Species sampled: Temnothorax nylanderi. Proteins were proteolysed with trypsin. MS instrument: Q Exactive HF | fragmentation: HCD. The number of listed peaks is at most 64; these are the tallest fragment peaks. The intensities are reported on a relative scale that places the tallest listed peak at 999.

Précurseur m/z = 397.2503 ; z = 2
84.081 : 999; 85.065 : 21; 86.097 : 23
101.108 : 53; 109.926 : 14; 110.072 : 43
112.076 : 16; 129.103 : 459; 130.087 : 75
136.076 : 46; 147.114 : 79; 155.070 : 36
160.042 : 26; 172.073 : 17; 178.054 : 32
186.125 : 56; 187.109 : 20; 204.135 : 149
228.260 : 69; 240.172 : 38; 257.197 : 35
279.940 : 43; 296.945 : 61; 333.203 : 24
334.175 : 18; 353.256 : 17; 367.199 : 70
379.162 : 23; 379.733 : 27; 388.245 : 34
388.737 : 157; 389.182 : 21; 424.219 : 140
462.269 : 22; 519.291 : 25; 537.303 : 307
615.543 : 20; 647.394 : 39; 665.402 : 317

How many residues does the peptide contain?
It contains 7 residues.

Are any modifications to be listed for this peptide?
None.

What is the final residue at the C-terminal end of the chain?
K (lysine).

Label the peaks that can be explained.
y1 = 147.114 | y2 = 204.135 | y3 = 367.199 | y4 = 424.219 | y5 = 537.303 | y6 = 665.402 | y6++ = 333.203 | b2 = 257.197 | b6 = 647.394 | y1-H2O = 129.103 | y1-NH3 = 130.087 | y2-H2O = 186.125 | y2-NH3 = 187.109 | b2-NH3 = 240.172 | b3-NH3 = 353.256 | a1 = 101.108 | precursor-H2O++ = 388.245 | precursor-NH3++ = 388.737 | int. LGY = 334.175 | int. KLGY = 462.269 | imm K-NH3 = 84.081 | imm L/I = 86.097 | imm Y = 136.076

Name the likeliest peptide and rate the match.
KKLGYGK (almost certain, 99%)

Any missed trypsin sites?
2 (after K1 and K2).